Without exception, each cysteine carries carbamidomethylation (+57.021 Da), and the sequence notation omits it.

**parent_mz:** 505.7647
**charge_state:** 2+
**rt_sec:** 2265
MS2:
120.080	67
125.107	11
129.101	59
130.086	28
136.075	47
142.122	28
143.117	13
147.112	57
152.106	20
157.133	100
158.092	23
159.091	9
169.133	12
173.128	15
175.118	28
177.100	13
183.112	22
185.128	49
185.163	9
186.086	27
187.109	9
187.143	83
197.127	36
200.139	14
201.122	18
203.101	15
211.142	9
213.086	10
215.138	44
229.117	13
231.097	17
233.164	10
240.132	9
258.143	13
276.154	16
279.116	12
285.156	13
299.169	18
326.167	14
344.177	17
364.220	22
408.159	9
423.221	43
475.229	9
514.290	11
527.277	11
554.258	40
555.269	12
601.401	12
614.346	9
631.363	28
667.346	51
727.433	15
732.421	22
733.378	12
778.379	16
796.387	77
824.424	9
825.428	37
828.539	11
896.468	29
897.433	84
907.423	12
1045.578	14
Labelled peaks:
mz,ion
147.112,y1
276.154,y2
423.221,y3
554.258,y4
667.346,y5
796.387,y6
897.433,y7
215.138,b2
344.177,b3
129.101,y1-H2O
130.086,y1-NH3
258.143,y2-H2O
778.379,y6-H2O
197.127,b2-H2O
326.167,b3-H2O
187.143,a2
203.101,internal-TE-CO
213.086,internal-TE-H2O
231.097,internal-TE
279.116,internal-MF
408.159,internal-MFE
120.080,immonium F
Possible peptides:
  LTEIMFEK	secure, 99%
Elemental formula: C46H75N9O14S
Theoretical neutral mass: 1009.5154 Da
Precursor error: -0.6 ppm
Backbone bonds with an ion: 7 of 7
Protein's organism: Caenorhabditis elegans
Precursor neutral mass: 1009.515 Da

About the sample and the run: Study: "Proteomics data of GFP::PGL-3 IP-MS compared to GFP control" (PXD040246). The analysed material came from Caenorhabditis elegans. Conditions of this sample: material: embryos; treatment: heat stress (26 °C); extract: GFP-Trap immunoprecipitation. Proteins were subjected to digestion with trypsin. The mass spectrometer used was Orbitrap Exploris 480, with HCD as the fragmentation method.